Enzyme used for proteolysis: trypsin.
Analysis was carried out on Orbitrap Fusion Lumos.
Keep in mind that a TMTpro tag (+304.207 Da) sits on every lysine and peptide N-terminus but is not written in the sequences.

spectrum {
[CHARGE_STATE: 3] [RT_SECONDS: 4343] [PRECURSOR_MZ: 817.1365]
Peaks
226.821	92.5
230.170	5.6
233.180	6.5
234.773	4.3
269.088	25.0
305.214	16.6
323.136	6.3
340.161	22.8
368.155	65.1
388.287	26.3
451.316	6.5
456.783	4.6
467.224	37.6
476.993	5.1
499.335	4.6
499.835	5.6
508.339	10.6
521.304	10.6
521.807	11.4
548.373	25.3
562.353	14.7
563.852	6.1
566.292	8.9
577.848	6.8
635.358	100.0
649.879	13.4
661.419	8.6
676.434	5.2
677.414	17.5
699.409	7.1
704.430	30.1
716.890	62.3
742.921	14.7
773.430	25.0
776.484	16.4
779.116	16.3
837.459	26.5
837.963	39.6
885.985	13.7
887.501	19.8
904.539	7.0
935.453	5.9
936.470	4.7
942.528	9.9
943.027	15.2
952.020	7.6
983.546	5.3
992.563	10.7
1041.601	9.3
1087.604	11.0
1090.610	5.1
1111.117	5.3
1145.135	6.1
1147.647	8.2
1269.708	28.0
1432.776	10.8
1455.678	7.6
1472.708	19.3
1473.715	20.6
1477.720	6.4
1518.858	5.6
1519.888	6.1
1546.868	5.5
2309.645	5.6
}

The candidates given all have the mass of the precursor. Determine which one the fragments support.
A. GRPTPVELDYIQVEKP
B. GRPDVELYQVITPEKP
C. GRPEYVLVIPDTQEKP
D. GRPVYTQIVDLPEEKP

It is A, GRPTPVELDYIQVEKP.

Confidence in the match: 0.99
Fragment annotation:
* 548.37 = y(2)
* 677.41 = y(3)
* 776.48 = y(4)
* 904.54 = y(5)
* 456.78 = b(6) 2+
* 1041.60 = b(7)
* 521.30 = b(7) 2+
* 577.85 = b(8) 2+
* 1269.71 = b(9)
* 635.36 = b(9) 2+
* 1432.78 = b(10)
* 716.89 = b(10) 2+
* 773.43 = b(11) 2+
* 837.46 = b(12) 2+
* 699.41 = b(4)-NH3
* 661.42 = internal VEK
* 305.21 = intact tag
* 521.81 = b(7) 2+ isotope
* 837.96 = b(12) 2+ isotope